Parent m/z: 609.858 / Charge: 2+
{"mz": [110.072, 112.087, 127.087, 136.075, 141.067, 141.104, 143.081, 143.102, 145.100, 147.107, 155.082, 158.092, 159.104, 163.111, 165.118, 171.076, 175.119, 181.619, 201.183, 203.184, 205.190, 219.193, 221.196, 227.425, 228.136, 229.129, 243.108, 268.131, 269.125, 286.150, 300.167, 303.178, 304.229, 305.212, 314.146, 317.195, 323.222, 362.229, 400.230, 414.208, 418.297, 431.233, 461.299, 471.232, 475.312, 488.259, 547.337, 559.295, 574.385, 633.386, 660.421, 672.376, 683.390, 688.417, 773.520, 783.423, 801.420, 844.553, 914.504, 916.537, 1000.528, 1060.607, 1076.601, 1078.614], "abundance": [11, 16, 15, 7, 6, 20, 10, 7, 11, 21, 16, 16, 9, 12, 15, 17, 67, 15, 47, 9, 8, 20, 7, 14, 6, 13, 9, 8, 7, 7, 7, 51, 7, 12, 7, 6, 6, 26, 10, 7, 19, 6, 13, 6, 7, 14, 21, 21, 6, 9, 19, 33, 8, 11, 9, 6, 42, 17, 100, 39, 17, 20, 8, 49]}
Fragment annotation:
175.119  y_1+
303.178  y_2+
431.233  y_4+
672.376  y_6+
801.420  y_7+
418.297  b_1+
547.337  b_2+
916.537  b_6+
158.092  y_1-NH3+
286.150  y_2-NH3+
414.208  y_4-NH3+
112.087  immonium R-NH3
305.212  tag ion
Match: (+304.21)-LEQLGAQR
ID confidence: 80%
Not ruled out: (+304.21)-LELQGAQR (10%)
Two adjacent residues could be the other way round.
Measured neutral mass: 1217.701 Da

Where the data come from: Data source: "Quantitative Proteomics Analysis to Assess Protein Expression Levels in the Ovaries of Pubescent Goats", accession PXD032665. Organism of origin: Capra hircus. Experimental condition: strain: Anhui white goat; material: ovary; itraq mix: prepubertal and pubertal ovaries. Digest: trypsin. Spectra were acquired on Q Exactive HF.